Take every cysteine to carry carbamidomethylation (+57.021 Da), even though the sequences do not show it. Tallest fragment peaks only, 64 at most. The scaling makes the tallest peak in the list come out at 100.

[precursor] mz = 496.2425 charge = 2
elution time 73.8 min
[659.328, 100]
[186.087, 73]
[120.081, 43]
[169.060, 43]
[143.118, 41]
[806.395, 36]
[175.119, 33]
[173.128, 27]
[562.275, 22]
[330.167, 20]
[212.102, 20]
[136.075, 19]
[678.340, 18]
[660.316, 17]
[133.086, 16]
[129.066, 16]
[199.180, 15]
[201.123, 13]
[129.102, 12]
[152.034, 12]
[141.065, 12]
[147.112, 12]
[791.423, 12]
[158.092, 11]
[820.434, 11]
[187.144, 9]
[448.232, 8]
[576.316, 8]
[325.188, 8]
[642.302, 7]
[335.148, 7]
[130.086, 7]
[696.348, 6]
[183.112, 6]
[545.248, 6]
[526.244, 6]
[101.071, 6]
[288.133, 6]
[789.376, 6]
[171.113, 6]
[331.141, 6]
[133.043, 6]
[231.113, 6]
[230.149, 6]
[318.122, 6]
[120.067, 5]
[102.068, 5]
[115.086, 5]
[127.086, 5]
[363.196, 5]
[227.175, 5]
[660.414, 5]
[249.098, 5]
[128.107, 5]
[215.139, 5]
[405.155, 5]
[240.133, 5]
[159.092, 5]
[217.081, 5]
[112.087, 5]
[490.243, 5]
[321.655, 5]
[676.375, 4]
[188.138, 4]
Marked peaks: y1 = 175.119 | y2 = 335.148 | y3 = 448.232 | y4 = 562.275 | y5 = 659.328 | y5^2+ = 330.167 | y6 = 806.395 | b2 = 186.087 | y2-NH3 = 318.122 | y4-NH3 = 545.248 | y5-NH3 = 642.302 | y5-NH3^2+ = 321.655 | y6-NH3 = 789.376 | b2-NH3 = 169.060 | b5-H2O = 526.244 | a2 = 158.092 | internal PN = 212.102 | internal PNL = 325.188 | immonium Q = 101.071 | immonium R-NH3 = 112.087 | immonium F = 120.081 | immonium C(cam) = 133.043
Candidate peptides:
#1 GQFPNLCR (0.99)
Theoretical neutral mass: 990.4705 Da
Precursor mass error: -0.1 ppm
Matched intensity: 54%
Bonds covered: 6 of 7
Protein match: Lactotransferrin (LTF, P02788)

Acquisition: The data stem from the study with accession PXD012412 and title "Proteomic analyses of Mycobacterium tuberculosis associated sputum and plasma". Organisms in this study: Mycobacterium tuberculosis and Homo sapiens. Recorded for this sample: extract: FASP tryptic digest. The protease here was trypsin. The spectra come from Q Exactive, and fragmentation was by HCD.